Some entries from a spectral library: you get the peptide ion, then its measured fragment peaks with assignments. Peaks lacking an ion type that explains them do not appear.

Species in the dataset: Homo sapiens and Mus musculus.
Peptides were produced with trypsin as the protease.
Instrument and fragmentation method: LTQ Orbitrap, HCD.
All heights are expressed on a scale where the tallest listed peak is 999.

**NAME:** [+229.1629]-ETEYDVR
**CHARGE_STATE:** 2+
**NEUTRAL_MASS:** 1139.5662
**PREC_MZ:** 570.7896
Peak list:
112.087:12 (R-17 immonium)
136.076:50 (Y immonium)
157.108:10 (y1-18)
158.092:74 (y1-17)
175.119:314 (y1)
203.102:12 (internal TE-28)
230.170:87 (tag ion)
231.097:29 (internal TE)
256.176:13 (y2-18)
257.160:98 (y2-17)
274.187:999 (y2)
279.097:15 (internal YD)
331.218:51 (a1)
359.214:90 (b1)
372.187:12 (y3-17)
432.266:20 (a2)
460.261:56 (b2)
509.187:12 (internal TEYD)
552.277:23 (y4)
561.309:62 (a3)
589.303:201 (b3)
724.371:38 (a4)
752.366:68 (b4)
782.366:37 (y6)
849.383:16 (b5-18)
867.393:449 (b5)
END
P(correct): 99%

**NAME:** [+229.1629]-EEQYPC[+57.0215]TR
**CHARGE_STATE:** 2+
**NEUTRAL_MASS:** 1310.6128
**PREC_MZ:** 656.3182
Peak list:
136.076:246 (Y immonium)
158.092:113 (y1-17)
175.119:295 (y1)
230.170:999 (tag ion)
331.218:104 (a1)
359.213:173 (b1)
419.170:95 (y3-17)
460.261:80 (a2)
488.255:277 (b2)
516.223:233 (y4-17)
533.250:182 (y4)
588.319:148 (a3)
616.313:495 (b3)
751.381:173 (a4)
779.376:172 (b4)
953.411:79 (y7)
END
P(correct): 90%

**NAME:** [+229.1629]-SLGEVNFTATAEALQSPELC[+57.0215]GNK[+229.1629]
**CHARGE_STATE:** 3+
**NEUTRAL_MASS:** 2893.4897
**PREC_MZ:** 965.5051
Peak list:
120.081:385 (F immonium)
145.097:105 (internal TA-28)
155.081:136 (internal TA-18)
173.092:219 (internal TA)
185.092:60 (internal SP)
199.107:127 (internal PE-28)
201.086:164 (internal AE)
214.118:94 (internal VN)
227.102:252 (internal PE)
230.170:999 (tag ion)
272.123:72 (internal AEA)
302.134:74 (internal TAE)
314.134:83 (internal SPE)
317.202:78 (b1)
340.186:79 (internal PEL)
373.171:62 (internal ATAE)
376.276:449 (y1)
430.286:103 (b2)
487.308:85 (b3)
490.318:110 (y2)
547.340:349 (y3)
588.354:121 (a4)
616.350:670 (b4)
707.370:345 (y4)
715.418:561 (b5)
820.453:189 (y5)
829.461:956 (b6)
948.533:107 (a7)
976.529:318 (b7)
1046.550:393 (y7)
1047.553:405 (y7 iso1)
1059.568:81 (b8-18)
1077.577:181 (b8)
1133.582:216 (y8)
1148.614:121 (b9)
1149.616:150 (b9 iso1)
1244.619:61 (y9-17)
END
P(correct): 99%

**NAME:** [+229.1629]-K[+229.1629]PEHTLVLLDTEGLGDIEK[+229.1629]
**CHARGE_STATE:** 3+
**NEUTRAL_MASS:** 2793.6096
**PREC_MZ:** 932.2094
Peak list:
110.071:71 (H immonium)
215.138:45 (internal TL)
230.170:766 (tag ion)
294.217:45 (b1^2+)
364.161:40 (internal PEH)
376.275:451 (y1)
407.265:296 (b3^2+)
475.795:615 (b4^2+)
505.318:308 (y2)
517.313:377 (b5-18^2+)
526.319:999 (b5^2+)
559.433:125 (a1)
573.854:196 (b6-18^2+)
578.292:40 (internal PEHTL)
582.860:861 (b6^2+)
587.428:408 (b1)
618.400:551 (y3)
623.388:44 (b7-18^2+)
623.891:48 (b7-18^2+ iso1)
632.395:500 (b7^2+)
688.936:136 (b8^2+)
689.438:154 (b8^2+ iso1)
733.431:107 (y4)
785.529:49 (a3)
790.450:311 (y5)
802.991:40 (b10^2+)
803.493:65 (b10^2+ iso1)
813.523:118 (b3)
903.533:82 (y6)
950.583:69 (b4)
960.555:208 (y7)
1089.599:49 (y8)
1164.715:42 (b6)
1190.645:60 (y9)
1305.668:60 (y10)
END
P(correct): 99%